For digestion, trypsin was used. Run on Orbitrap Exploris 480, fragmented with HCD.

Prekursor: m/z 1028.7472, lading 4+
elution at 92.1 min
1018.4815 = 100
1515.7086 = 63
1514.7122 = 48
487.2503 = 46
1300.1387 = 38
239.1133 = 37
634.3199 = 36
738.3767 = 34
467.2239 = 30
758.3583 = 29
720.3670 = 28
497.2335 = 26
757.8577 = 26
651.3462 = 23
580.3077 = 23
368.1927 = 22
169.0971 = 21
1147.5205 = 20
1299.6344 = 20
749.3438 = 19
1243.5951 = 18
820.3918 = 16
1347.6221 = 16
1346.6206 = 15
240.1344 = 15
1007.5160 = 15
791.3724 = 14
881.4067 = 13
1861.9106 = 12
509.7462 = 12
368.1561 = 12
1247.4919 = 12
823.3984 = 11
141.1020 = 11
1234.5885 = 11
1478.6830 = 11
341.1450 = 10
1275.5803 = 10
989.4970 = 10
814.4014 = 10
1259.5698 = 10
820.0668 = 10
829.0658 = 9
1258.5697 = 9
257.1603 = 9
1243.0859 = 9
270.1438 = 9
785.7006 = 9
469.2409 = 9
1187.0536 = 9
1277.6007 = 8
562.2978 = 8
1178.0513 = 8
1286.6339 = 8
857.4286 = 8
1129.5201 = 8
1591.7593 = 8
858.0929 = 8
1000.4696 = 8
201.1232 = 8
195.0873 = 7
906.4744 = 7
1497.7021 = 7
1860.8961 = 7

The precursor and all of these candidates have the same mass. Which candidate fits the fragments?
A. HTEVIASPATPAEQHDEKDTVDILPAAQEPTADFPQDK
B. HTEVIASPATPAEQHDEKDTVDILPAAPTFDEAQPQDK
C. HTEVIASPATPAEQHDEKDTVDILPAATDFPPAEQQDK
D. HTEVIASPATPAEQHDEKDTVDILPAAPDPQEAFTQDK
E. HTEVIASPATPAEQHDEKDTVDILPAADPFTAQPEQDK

A. A count of matched b and y ions gives 23 for A, 20 for B, 19 for C, 18 for D and 18 for E.

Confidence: 99%
Assignments: int. PA-CO at 141.1020 | int. PA at 169.0971 | int. TV at 201.1232 | b(2) at 239.1133 | int. PAA at 240.1344 | int. PAT at 270.1438 | int. PQD at 341.1450 | b(3) at 368.1561 | int. PAAQ at 368.1927 | b(4) at 467.2239 | y(4)-H2O at 469.2409 | y(4) at 487.2503 | int. PAAQE at 497.2335 | y(9)²⁺ at 509.7462 | b(5)-H2O at 562.2978 | b(5) at 580.3077 | y(5) at 634.3199 | b(6) at 651.3462 | b(7)-H2O at 720.3670 | b(7) at 738.3767 | y(6) at 749.3438 | y(14)²⁺ at 757.8577 | y(14)²⁺ 13C at 758.3583 | b(22)³⁺ at 791.3724 | y(15)²⁺ at 814.4014 | b(23)³⁺ at 829.0658 | b(9) at 906.4744 | b(10)-H2O at 989.4970 | y(9)-H2O at 1000.4696 | b(10) at 1007.5160 | y(9) at 1018.4815 | y(10)-H2O at 1129.5201 | y(10) at 1147.5205 | b(23)-NH3²⁺ at 1234.5885 | b(23)²⁺ at 1243.0859 | b(23)²⁺ 13C at 1243.5951 | y(11) at 1275.5803 | b(13)-H2O at 1286.6339 | b(24)²⁺ at 1299.6344 | b(24)²⁺ 13C at 1300.1387 | y(12) at 1346.6206 | y(12) 13C at 1347.6221 | y(14) at 1514.7122 | y(14) 13C at 1515.7086